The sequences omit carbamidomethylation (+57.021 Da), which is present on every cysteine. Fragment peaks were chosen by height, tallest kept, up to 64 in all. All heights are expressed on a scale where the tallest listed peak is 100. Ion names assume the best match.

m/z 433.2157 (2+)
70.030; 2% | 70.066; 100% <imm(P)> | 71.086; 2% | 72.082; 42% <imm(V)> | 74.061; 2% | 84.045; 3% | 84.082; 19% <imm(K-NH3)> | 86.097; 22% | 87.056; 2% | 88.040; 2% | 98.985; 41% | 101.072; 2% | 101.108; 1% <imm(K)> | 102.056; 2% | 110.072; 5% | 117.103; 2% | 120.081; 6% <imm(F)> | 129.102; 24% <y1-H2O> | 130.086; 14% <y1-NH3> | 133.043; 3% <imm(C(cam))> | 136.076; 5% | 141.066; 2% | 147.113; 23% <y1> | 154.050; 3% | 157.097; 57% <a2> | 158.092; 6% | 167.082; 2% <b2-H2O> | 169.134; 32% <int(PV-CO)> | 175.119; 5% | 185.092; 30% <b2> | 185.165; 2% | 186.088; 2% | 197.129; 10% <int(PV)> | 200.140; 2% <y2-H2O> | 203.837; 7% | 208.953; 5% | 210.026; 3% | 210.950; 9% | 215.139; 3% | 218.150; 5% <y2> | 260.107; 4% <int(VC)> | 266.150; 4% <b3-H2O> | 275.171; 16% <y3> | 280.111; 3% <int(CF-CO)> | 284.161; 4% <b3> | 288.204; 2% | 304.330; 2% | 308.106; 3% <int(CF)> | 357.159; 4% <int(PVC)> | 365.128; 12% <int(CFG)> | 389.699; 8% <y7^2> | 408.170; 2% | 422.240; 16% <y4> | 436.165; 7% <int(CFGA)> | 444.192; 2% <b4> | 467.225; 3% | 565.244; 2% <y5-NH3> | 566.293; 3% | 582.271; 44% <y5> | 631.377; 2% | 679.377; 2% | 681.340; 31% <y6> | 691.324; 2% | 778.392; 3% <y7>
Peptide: SPVCFGAK, secure
Mods: only the fixed ones
Matched intensity: 78%
Bonds covered: 7 of 7
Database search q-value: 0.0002
Observed mass: 864.417 Da
Residues the ladder does not order: none

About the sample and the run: Proteolysis was carried out with trypsin. Instrument used: Q Exactive.